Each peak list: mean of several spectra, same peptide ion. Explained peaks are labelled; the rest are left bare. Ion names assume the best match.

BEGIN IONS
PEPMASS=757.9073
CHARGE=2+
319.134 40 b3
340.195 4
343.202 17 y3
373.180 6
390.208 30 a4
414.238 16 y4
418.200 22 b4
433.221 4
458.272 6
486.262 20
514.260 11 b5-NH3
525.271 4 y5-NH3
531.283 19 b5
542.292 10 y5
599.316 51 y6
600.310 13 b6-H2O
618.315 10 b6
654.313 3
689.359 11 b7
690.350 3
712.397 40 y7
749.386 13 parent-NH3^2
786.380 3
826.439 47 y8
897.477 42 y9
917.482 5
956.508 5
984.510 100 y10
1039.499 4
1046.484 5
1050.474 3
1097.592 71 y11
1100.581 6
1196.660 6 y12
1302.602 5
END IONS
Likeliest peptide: FGNVLSANLGQAPAR
Confidence in the match: 99%
Stretches of unproven order: F1-N3, P13-R15

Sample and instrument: Origin (species): Zea mays. Precursor fragmentation: CID.